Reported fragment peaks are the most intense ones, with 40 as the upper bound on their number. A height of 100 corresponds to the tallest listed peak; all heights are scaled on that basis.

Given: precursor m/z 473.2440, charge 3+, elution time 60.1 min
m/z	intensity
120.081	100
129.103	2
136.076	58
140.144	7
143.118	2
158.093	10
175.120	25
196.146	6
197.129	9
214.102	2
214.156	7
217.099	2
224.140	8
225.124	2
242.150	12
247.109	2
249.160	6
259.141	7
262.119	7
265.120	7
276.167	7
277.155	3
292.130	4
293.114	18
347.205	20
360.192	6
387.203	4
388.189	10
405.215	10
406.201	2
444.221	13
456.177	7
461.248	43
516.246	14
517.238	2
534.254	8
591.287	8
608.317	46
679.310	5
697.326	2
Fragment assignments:
120.081,imm(F)
136.076,imm(Y)
608.317,y5
461.248,y4
175.120,y1
347.205,y3
293.114,int. YE
516.246,b4-H2O
444.221,y4-NH3
242.150,b2
158.093,y1-NH3
405.215,b3
388.189,b3-NH3
224.140,b2-H2O
534.254,b4
591.287,y5-NH3
265.120,int. YE-CO
262.119,int. FN
214.156,a2
456.177,int. YEY
259.141,y2-NH3
276.167,y2
249.160,int. LY-CO
679.310,b5-H2O
387.203,b3-H2O
277.155,int. LY
406.201,int. LYE
225.124,b2-NH3
697.326,b5
Top hit: QLYEYLFNATR
ID confidence: near certain, 99%
Formula: C66H96N16O19
Precursor error: +4.5 ppm
Measured neutral mass: 1416.710 Da

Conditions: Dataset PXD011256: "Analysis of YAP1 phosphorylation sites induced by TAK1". The analysed material came from Homo sapiens. Conditions of this sample: strain: HEK293T; material: cells; genotype: Flag-YAP with HA-TAK1 overexpression; extract: anti-Flag immunoprecipitate (YAP). Enzyme used for proteolysis: trypsin. Spectra were recorded on LTQ Orbitrap Elite using HCD fragmentation.